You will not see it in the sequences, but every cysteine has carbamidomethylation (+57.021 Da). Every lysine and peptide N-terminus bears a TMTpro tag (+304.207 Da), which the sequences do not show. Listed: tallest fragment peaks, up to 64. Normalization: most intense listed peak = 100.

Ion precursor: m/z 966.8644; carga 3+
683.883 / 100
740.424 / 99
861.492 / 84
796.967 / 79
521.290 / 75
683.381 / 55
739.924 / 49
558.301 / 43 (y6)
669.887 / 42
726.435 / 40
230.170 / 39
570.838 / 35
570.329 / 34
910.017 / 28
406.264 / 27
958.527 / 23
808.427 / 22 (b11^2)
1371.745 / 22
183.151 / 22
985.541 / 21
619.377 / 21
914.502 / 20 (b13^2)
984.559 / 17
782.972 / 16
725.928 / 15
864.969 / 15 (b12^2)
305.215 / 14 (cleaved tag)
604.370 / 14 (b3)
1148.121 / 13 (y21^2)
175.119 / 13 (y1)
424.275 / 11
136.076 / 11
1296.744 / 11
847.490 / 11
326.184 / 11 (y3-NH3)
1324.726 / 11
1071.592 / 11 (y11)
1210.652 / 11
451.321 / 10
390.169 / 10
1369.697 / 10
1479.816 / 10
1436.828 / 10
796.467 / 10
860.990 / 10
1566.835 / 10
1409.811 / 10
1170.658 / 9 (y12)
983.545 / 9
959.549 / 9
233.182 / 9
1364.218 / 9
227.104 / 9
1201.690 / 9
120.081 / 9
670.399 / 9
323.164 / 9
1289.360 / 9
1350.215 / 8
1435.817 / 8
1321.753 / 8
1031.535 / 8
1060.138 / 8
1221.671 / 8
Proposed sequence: ALDWEREPSVQLVLTALDGGTPAR
Assignment confidence: 90%
Alternatives: none
Modified residues: only the fixed ones; Molecular formula: C122[13C]7H209N33[15N]2O40; Monoisotopic mass: 2897.5572 Da; Precursor error: +4.9 ppm; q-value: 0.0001; Protein's organism: Mus musculus; Residues whose order the peaks leave open: A1-D3, W4-Q11, L14-D18, G19-A23

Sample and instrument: Organism: Mus musculus. The sample: material: medial prefrontal cortex. Protein digestion was performed with trypsin. MS/MS acquired on Orbitrap Fusion Lumos.